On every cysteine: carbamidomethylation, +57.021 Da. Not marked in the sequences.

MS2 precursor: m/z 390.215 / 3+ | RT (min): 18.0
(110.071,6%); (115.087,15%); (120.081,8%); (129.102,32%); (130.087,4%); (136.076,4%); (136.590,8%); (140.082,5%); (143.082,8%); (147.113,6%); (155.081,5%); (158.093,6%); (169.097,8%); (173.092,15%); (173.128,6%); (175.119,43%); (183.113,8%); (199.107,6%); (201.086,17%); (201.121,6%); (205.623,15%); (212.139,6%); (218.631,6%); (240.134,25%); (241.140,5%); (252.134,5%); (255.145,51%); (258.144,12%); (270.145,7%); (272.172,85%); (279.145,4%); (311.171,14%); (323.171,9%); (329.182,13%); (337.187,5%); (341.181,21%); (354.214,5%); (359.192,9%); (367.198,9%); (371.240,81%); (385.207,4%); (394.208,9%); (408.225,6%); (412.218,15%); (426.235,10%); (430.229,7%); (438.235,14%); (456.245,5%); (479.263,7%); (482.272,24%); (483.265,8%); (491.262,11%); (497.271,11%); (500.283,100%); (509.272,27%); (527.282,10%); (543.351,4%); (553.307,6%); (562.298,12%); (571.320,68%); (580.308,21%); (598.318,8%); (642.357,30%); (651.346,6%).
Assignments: 500.283: y4 | 272.172: y2 | 371.240: y3 | 571.320: y5 | 255.145: y2-NH3 | 175.119: y1 | 642.357: y6 | 509.272: b5-H2O | 240.134: b2-H2O | 482.272: y4-H2O | 580.308: b6-H2O | 341.181: b3-H2O | 201.086: int(AE) | 115.087: int(AA-CO) | 173.092: int(AE-CO) | 311.171: int(PAAA) | 438.235: b4-H2O | 258.144: b2 | 527.282: b5 | 359.192: b3 | 598.318: b6 | 143.082: int(AA) | 136.590: y2++ | 169.097: int(PA) | 270.145: int(TPA) | 553.307: y5-H2O | 199.107: int(TP) | 158.093: y1-NH3 | 651.346: b7-H2O | 252.134: int(TPA-H2O) | 456.245: b4 | 354.214: y3-NH3
Candidates, best first:
  EKTPAAAEVPR: 0.99
Elemental formula: C50H85N15O17
Monoisotopic mass: 1167.6248 Da
Bond coverage: 9 of 10
Measured neutral mass: 1167.623 Da

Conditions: Fragmentation mode: HCD. Sample: chemically synthesised peptides.